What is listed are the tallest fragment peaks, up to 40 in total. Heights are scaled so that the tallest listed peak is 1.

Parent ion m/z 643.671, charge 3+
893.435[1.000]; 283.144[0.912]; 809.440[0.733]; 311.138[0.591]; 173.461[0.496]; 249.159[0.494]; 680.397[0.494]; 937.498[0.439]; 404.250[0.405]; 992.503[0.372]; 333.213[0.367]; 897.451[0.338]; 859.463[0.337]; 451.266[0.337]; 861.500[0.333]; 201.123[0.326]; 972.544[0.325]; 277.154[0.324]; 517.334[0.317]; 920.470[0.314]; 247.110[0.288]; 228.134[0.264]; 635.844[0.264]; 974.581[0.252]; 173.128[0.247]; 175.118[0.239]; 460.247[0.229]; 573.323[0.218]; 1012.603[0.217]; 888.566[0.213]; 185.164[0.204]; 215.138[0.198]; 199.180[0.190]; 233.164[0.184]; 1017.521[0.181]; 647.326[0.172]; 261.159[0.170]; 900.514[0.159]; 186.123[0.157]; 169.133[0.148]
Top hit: VTIHPTDEVQEYLASVK, probability 99%
Formula: C86H137N21O29; Calculated mass: 1927.9891 Da; Backbone bonds with an ion: 9 of 16; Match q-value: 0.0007; Precursor neutral mass: 1927.991 Da; Order not fixed by the main ion series: V1-T2, I3-H4, P5-E8, S15-K17
Peaks accounted for: {"173.128": "a2", "201.123": "b2", "215.138": "internal TI", "228.134": "internal VQ", "249.159": "internal YL-28", "277.154": "internal YL", "333.213": "y3", "404.250": "y4", "451.266": "b4", "460.247": "y8-18(2+)", "517.334": "y5", "680.397": "y6", "809.440": "y7", "893.435": "b8", "920.470": "y8-17", "937.498": "y8", "992.503": "b9"}

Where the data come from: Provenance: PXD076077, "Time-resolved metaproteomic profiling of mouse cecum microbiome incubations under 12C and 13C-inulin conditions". The digestion used trypsin. The instrument was Orbitrap Fusion, and the fragmentation method was HCD.